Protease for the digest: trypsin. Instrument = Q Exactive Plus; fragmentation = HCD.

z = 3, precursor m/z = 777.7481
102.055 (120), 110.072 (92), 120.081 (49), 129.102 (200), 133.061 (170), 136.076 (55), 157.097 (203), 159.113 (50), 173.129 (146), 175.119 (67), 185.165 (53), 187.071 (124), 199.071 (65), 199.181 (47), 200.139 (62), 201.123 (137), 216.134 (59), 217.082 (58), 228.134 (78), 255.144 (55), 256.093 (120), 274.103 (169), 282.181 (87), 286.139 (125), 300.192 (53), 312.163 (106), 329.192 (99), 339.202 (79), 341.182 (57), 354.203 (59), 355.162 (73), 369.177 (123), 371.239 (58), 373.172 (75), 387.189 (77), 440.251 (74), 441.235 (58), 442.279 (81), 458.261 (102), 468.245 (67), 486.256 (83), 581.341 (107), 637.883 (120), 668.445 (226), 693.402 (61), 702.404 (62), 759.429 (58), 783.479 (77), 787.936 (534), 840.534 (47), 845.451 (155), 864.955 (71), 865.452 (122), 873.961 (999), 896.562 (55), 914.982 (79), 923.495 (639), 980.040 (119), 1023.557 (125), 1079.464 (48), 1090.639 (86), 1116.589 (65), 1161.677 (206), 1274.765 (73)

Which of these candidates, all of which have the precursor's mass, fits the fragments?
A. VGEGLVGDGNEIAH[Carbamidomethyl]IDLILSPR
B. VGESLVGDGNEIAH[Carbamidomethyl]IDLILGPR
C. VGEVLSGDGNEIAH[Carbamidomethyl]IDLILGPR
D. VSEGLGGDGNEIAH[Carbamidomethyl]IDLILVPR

Answer: B
Matched ions (b and y): 5 for A, 24 for B, 20 for C and 7 for D.

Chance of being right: 0.90
Peak annotations: 873.961 (y16++); 923.495 (y17++); 787.936 (y14++); 668.445 (y6); 1161.677 (y10); 157.097 (b2); 129.102 (a2); 274.103 (int. GES); 845.451 (y15++); 173.129 (int. SL-CO); 201.123 (int. SL); 286.139 (b3); 1023.557 (y19++); 187.071 (int. GE); 865.452 (y16-NH3++); 102.055 (E immonium); 256.093 (int. GES-H2O); 637.883 (y11++); 980.040 (y18++); 581.341 (y10++); 312.163 (y3-NH3); 458.261 (a5); 329.192 (y3); 110.072 (H immonium); 282.181 (int. SLV-H2O); 1090.639 (y9); 486.256 (b5); 442.279 (y4); 914.982 (y17-NH3++); 783.479 (y7); 387.189 (int. GESL); 373.172 (b4); 355.162 (b4-H2O); 1274.765 (y11); 864.955 (y16-H2O++); 468.245 (b5-H2O); 175.119 (y1); 1116.589 (y21++); 199.071 (int. ES-H2O); 702.404 (y12++); 693.402 (y12-H2O++); 217.082 (int. ES); 759.429 (y13++); 255.144 (y2-NH3); 896.562 (y8); 300.192 (int. SLV)